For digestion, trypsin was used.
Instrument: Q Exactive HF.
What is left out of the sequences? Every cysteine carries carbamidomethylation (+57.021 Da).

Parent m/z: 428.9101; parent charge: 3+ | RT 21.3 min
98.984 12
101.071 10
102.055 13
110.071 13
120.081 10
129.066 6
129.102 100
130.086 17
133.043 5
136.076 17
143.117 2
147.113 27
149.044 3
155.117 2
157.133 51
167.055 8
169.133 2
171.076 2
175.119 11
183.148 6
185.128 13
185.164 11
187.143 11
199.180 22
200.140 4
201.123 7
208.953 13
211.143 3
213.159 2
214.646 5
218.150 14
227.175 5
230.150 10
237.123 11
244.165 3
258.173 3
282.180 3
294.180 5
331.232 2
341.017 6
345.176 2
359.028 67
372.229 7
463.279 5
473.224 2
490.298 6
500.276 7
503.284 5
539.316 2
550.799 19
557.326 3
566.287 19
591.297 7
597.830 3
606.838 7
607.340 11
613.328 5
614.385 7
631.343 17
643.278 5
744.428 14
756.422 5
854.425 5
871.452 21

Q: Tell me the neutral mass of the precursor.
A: 1283.708 Da, from (m/z − 1.00728) × 3.

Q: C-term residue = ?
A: K (lysine).

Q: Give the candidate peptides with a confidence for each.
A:
  ALTKDAQEPLAK (high)

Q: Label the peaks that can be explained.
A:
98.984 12 ?
101.071 10 imm Q
102.055 13 imm E
110.071 13 ?
120.081 10 ?
129.066 6 ?
129.102 100 y1-H2O
130.086 17 y1-NH3
133.043 5 ?
136.076 17 ?
143.117 2 ?
147.113 27 y1
149.044 3 ?
155.117 2 ?
157.133 51 a2
167.055 8 ?
169.133 2 ?
171.076 2 ?
175.119 11 ?
183.148 6 ?
185.128 13 b2
185.164 11 ?
187.143 11 ?
199.180 22 ?
200.140 4 y2-H2O
201.123 7 y2-NH3
208.953 13 ?
211.143 3 ?
213.159 2 ?
214.646 5 y4++
218.150 14 y2
227.175 5 ?
230.150 10 ?
237.123 11 ?
244.165 3 ?
258.173 3 ?
282.180 3 int(PLA)
294.180 5 ?
331.232 2 y3
341.017 6 ?
345.176 2 int(TKD)
359.028 67 ?
372.229 7 ?
463.279 5 ?
473.224 2 ?
490.298 6 ?
500.276 7 y9++
503.284 5 ?
539.316 2 y5-H2O
550.799 19 y10++
557.326 3 y5
566.287 19 ?
591.297 7 ?
597.830 3 ?
606.838 7 ?
607.340 11 y11++
613.328 5 ?
614.385 7 ?
631.343 17 ?
643.278 5 ?
744.428 14 ?
756.422 5 y7
854.425 5 y8-NH3
871.452 21 y8

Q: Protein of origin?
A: Heat shock protein 83 (100114164, A0A7M7G1R4), residues 366 to 377.

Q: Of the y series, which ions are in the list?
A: y1, y2, y3, y4, y5, y7, y8, y9, y10 and y11.

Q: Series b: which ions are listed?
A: b2.